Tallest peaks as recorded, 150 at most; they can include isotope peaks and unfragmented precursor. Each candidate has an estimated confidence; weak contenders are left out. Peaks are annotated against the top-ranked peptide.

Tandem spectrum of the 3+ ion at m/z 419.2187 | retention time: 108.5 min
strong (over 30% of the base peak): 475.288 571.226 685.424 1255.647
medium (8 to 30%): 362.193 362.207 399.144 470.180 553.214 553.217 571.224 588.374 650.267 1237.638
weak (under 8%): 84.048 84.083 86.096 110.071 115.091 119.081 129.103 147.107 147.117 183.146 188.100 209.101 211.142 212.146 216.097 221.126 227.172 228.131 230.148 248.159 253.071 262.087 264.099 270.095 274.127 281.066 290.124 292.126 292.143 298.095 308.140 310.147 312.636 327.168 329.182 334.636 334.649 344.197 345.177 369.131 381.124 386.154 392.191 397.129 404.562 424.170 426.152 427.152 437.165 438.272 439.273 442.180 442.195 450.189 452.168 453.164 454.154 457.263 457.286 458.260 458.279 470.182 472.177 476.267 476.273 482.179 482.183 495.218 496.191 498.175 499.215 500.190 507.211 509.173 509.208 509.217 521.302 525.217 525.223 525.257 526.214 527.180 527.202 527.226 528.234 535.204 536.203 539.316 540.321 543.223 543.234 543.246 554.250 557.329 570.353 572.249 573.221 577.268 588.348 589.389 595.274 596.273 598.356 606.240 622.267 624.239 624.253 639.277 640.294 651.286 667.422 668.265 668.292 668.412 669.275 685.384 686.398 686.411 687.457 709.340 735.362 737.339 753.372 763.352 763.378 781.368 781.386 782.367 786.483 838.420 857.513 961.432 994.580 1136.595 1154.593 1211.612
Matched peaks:
* 248.159 = y2
* 362.207 = y3
* 475.288 = y4
* 588.374 = y5
* 685.424 = y6
* 786.483 = y7
* 857.513 = y8
* 994.580 = y9
* 1154.593 = y10
* 262.087 = b2
* 399.144 = b3
* 470.180 = b4
* 571.226 = b5
* 668.292 = b6
* 334.649 = b6++
* 781.368 = b7
* 129.103 = y1-H2O
* 230.148 = y2-H2O
* 344.197 = y3-H2O
* 345.177 = y3-NH3
* 457.286 = y4-H2O
* 458.260 = y4-NH3
* 570.353 = y5-H2O
* 667.422 = y6-H2O
* 668.412 = y6-NH3
* 1136.595 = y10-H2O
* 452.168 = b4-H2O
* 553.217 = b5-H2O
* 650.267 = b6-H2O
* 763.352 = b7-H2O
* 543.234 = a5
* 753.372 = a7
* 1255.647 = precursor
* 216.097 = internal-NT
* 298.095 = internal-C[Carbamidomethyl]H
* 329.182 = internal-LNT
* 438.272 = internal-PLLN
* 470.182 = internal-C[Carbamidomethyl]HAT
* 539.316 = internal-PLLNT
* 86.096 = immonium L/I
* 110.071 = immonium H
* 439.273 = internal-PLLN isotope
* 782.367 = b7 isotope
Candidate peptides:
#1 TC[Carbamidomethyl]HATPLLNTK (0.95)
Bond coverage: 9 of 10; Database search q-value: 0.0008; Measured neutral mass: 1254.634 Da

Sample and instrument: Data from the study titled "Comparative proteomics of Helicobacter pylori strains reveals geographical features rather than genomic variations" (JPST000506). Proteins were cut into peptides with trypsin.